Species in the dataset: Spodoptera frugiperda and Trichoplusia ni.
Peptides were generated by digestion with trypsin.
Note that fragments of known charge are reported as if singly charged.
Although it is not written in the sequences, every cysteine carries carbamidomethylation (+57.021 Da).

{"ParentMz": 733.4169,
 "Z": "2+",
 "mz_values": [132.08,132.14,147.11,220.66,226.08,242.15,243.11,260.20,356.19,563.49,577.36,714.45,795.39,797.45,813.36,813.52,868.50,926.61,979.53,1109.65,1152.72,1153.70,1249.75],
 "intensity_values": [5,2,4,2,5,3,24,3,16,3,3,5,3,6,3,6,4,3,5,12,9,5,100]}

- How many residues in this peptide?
  It has 15 residues.

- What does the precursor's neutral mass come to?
  A neutral mass of 1464.819 Da follows from (m/z − 1.00728) × 2.

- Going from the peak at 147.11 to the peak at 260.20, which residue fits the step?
  The separation is 113.09, consistent with leucine or isoleucine (L/I) at residue mass 113.08.

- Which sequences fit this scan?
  {"DTPPEIVAGIAAALK": "99%"}

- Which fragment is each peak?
  147.11 (y1) | 242.15 (internal AGI) | 260.20 (y2) | 714.45 (y8) | 813.52 (y9) | 926.61 (y10) | 1152.72 (y12) | 1249.75 (y13)

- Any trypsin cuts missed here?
  Missed sites: 0.

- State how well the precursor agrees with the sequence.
  The error is +0.3 ppm relative to the theoretical m/z of 733.4167.

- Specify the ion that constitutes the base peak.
  m/z 1249.75 represents y13, namely the last 13 residues (PPEIVAGIAAALK), charge 1+.